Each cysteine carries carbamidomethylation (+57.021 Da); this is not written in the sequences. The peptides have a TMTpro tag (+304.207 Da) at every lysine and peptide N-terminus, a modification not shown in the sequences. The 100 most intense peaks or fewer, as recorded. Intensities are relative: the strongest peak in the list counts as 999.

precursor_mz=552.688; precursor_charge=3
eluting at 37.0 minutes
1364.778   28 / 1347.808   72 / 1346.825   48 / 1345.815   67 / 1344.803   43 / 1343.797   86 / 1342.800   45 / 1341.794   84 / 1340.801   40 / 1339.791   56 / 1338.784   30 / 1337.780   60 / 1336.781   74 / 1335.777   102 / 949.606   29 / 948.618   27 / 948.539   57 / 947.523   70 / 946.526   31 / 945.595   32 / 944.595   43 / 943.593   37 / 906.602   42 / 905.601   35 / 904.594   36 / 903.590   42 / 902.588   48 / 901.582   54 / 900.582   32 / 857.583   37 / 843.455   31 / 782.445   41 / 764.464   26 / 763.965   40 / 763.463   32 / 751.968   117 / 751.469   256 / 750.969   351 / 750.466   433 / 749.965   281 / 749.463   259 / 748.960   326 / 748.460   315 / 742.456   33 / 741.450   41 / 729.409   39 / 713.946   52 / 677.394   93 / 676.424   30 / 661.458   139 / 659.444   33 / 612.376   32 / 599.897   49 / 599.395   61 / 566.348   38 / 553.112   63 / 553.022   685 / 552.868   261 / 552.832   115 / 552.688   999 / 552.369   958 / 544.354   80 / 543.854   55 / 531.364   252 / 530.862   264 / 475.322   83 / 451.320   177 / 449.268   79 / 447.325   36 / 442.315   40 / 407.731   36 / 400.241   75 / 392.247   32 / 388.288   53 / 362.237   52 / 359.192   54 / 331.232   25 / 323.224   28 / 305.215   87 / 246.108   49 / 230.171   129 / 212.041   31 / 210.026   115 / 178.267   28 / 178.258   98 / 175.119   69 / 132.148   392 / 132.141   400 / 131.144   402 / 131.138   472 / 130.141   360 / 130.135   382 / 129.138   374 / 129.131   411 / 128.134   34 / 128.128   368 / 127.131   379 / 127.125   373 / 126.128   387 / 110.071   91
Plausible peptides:
- SGPPRPVPLK, probability 90%
Modifications: only the fixed ones
Matched intensity: 49%
Bonds covered: 5 of 9
From protein: NADP-dependent malic enzyme, mitochondrial (Me3, Q8BMF3)
Organism: Mus musculus
Explained peaks: y1 at 451.320, y3 at 661.458, y3++ at 331.232, y5 at 857.583, b1 at 392.247, b2 at 449.268, b5++ at 400.241, b5-NH3 at 782.445, prec+++ at 552.688, cleaved tag at 305.215, tag reporter at 126.128, tag reporter at 127.125, tag reporter at 127.131, tag reporter at 128.128, tag reporter at 128.134, tag reporter at 129.131, tag reporter at 129.138, tag reporter at 130.135, tag reporter at 130.141, tag reporter at 131.138, tag reporter at 131.144, tag reporter at 132.141, tag reporter at 132.148, prec+++ iso1 at 553.022

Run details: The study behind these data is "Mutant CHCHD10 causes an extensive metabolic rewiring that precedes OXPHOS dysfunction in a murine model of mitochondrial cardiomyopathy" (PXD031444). The sample comes from Mus musculus. Conditions of this sample: material: heart. Cleavage enzyme: trypsin. Acquisition: HCD on Orbitrap Fusion Lumos.